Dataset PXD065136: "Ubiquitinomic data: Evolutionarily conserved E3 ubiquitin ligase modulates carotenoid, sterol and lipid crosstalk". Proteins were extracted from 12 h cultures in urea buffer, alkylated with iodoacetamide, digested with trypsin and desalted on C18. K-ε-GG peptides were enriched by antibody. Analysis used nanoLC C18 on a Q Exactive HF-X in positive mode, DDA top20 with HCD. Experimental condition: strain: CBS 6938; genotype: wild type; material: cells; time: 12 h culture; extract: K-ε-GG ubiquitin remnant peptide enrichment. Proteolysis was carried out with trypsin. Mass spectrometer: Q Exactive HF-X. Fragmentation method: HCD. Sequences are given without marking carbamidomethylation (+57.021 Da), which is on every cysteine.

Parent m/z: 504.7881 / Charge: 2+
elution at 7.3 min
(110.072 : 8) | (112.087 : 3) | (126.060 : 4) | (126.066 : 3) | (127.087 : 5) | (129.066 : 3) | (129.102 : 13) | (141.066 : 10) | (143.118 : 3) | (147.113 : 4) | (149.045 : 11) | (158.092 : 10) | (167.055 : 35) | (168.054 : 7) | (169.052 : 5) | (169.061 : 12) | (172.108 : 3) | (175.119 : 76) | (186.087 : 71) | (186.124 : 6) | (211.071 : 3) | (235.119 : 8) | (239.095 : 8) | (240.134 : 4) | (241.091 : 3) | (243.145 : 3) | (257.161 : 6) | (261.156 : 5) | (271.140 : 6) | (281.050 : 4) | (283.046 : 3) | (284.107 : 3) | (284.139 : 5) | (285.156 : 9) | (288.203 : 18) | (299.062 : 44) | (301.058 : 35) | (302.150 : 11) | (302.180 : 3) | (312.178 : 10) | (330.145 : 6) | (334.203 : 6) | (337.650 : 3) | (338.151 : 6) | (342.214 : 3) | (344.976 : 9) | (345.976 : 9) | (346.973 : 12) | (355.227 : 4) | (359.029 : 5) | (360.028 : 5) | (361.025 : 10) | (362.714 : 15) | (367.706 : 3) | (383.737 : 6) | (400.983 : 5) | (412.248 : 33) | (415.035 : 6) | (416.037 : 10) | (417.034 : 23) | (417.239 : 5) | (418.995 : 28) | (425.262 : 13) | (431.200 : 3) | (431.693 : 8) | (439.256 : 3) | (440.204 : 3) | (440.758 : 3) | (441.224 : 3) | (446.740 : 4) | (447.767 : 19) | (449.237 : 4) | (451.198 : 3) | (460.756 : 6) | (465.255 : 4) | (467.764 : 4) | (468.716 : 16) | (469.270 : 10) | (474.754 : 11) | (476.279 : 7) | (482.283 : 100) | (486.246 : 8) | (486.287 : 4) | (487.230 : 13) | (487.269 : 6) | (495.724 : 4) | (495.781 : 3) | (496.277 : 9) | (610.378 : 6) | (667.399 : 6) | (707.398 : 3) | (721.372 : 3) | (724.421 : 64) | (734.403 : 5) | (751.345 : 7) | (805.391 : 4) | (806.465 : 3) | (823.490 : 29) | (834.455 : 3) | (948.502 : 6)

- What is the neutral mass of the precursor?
  Mass (neutral) 1007.562 Da, computed as (m/z − 1.00728) × 2.

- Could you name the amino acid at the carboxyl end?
  Arginine [R].

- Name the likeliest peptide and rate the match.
  1) ANVK(gg)GHIR [99%]

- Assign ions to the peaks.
  110.072 imm. H; 112.087 imm. R-17; 158.092 a2; 169.061 b2-17; 175.119 y1; 186.087 b2; 257.161 a3; 285.156 b3; 288.203 y2; 342.214 internal VK(gg); 362.714 y5^2; 412.248 y6^2; 425.262 y3; 460.756 y7-17^2; 465.255 y4-17; 469.270 y7^2; 482.283 y4; 495.781 prec-18^2; 496.277 prec-17^2; 707.398 y5-17; 721.372 b6; 724.421 y5; 806.465 y6-17; 823.490 y6; 834.455 b7

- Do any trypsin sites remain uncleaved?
  None were missed.

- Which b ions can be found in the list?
  b2, b3, b6 and b7.

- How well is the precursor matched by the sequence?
  The mass error is -0.8 ppm, as the calculated m/z is 504.7885.

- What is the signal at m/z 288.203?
  You are looking at y2 at m/z 288.203, which corresponds to the last 2 residues (IR), charge 1+.